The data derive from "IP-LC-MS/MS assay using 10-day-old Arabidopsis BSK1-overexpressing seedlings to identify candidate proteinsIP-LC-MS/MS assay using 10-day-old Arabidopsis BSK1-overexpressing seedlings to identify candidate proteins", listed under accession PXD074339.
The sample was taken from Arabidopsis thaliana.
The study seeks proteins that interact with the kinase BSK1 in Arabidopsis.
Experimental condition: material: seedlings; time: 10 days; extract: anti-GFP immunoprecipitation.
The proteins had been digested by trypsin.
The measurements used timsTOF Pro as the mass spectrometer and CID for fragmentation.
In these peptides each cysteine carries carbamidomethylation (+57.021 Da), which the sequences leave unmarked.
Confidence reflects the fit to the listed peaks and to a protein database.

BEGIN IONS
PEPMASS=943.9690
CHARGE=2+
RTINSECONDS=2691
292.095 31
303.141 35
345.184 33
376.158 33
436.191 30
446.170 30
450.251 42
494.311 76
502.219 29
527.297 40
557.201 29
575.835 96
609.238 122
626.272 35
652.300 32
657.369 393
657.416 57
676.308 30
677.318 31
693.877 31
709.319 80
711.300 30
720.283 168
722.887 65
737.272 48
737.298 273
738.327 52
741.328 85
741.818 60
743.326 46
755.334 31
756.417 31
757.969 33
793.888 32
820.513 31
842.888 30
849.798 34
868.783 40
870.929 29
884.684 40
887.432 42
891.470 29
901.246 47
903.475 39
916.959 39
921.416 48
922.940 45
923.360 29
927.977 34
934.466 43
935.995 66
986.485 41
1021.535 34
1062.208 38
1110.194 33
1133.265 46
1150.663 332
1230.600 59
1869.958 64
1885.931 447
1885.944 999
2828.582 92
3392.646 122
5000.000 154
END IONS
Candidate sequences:
#1 CGIN(deam)YQPPTVVPGGDLAK | moderate
Labelled peaks: 446.170 = b4, 527.297 = y11²⁺, 575.835 = y12²⁺, 609.238 = b5, 657.369 = y7, 720.283 = b6-NH3, 737.298 = b6, 756.417 = y8, 1150.663 = y12, 1230.600 = b11